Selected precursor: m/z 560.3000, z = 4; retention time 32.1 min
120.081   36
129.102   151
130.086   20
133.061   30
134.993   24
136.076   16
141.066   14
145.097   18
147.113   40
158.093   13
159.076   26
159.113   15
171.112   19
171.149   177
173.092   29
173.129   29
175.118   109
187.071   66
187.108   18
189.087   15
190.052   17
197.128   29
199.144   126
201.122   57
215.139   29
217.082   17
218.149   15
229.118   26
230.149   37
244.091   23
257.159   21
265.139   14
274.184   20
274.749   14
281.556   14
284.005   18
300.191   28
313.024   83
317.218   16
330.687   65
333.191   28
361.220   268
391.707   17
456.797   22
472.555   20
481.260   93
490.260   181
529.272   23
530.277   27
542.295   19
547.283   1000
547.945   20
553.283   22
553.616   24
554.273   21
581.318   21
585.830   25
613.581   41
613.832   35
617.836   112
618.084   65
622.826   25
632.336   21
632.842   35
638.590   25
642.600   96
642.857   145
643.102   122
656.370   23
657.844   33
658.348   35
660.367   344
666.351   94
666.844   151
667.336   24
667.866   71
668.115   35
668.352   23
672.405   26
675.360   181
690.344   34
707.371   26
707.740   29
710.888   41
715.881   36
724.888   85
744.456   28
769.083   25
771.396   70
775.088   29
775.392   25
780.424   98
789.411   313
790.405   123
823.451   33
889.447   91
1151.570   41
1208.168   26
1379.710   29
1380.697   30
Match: VVTKKFSNQETSVEIGESVR via the M+1 peak
How sure: 90%
Could also be: -
Theoretical neutral mass: 2236.1699 Da | Matched intensity: 60% | Cleavages seen: 12 of 19 | Protein's organism: Homo sapiens | Stretches of unproven order: K4-N8, Q9-E10, T11-S12
Assignments:
120.081 imm. F
158.093 y1-NH3
159.076 internal-GE-CO
159.113 internal-SV-CO
171.112 internal-IG
171.149 a2
173.129 internal-VT-CO
175.118 y1
187.071 internal-GE
187.108 internal-SV
189.087 internal-TS
199.144 b2
201.122 internal-VT
217.082 internal-ES
229.118 internal-VE
230.149 internal-TK
257.159 y2-NH3
265.139 y5-H2O 2+
274.184 y2
300.191 b3
330.687 y6 2+
361.220 y3
490.260 y4
529.272 y5-H2O
530.277 y10-NH3 2+
547.283 y5
581.318 b10 2+
622.826 b11-H2O 2+
660.367 y6
666.351 b12-H2O 2+
666.844 b12-NH3 2+
667.336 y12 2+
675.360 b12 2+
715.881 b13-H2O 2+
724.888 b13 2+
771.396 y7-H2O
789.411 y7

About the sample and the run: The material is from Homo sapiens. Enzymatic digestion was performed using trypsin. Tandem mass spectra were obtained by HCD.